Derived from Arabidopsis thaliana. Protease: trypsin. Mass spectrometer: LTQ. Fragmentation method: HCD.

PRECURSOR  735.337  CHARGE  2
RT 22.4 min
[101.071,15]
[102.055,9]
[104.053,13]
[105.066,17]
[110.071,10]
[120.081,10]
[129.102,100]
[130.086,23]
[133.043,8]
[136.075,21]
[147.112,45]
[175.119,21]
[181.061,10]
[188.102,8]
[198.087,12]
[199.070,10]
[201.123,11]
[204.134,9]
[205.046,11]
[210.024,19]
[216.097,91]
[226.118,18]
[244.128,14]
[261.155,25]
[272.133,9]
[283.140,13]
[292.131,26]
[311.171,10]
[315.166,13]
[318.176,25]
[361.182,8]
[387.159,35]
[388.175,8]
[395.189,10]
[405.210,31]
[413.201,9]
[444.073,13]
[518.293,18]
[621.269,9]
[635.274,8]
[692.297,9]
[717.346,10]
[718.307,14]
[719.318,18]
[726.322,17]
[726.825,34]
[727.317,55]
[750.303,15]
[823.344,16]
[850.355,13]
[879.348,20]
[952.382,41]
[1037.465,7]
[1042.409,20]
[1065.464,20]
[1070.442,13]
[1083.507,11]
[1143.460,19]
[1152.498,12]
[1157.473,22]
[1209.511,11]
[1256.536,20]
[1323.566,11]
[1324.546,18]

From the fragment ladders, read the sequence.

Precursor m/z 735.337, charge 2+, neutral mass 1468.659 Da.

y ions in order from the C-terminus, measured from water plus a proton (19.018):
y1 147.112: +128.094 = K
y2 261.155: +114.043 = N
y3 318.176: +57.021 = G
y4 405.210: +87.034 = S
y5 518.293: +113.083 = L/I
y 1083.507: +565.214 = an unassigned stretch
Spacing between the final y ion and MH+: 386.16 = an unassigned stretch

b ladder, read from the N-terminal end, beginning with a proton (1.007):
b2 272.133: +271.126 = a gap (could be D + R, in either order)
b3 387.159: +115.026 = D
b5 635.274: +248.115 = a gap (could be F + T, in either order)
b6 692.297: +57.023 = G
b7 823.344: +131.047 = M
b8 952.382: +129.038 = E
b9 1065.464: +113.082 = L/I
b10 1152.498: +87.034 = S
b11 1209.511: +57.013 = G
b12 1323.566: +114.055 = N
Step from the final b ion to the whole peptide (MH+ - H2O): 128.09 = K

So far the sequence reads {271.126}D{248.115}GMELSGNK, with masses in place of the unread parts. Mass does not tell L from I, so L stands for either.

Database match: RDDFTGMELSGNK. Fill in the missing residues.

271.126 = RD (calculated 271.128)
248.115 = FT (calculated 248.116)
The peptide's calculated mass is 1468.662 Da.

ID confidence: 99%
Peak labels:
E immonium: 102.06
M immonium: 104.05
F immonium: 120.08
y1-H2O: 129.10
y1-NH3: 130.09
y1: 147.11
y2-NH3: 244.13
y2: 261.16
b2: 272.13
y6-H2O++: 315.17
y3: 318.18
b3: 387.16
y4: 405.21
y5: 518.29
b5: 635.27
b6: 692.30
precursor-H2O++: 726.32
precursor-NH3++: 726.83
b7: 823.34
b8: 952.38
a9: 1037.47
b9: 1065.46
y10: 1083.51
b10: 1152.50
b11: 1209.51
b12: 1323.57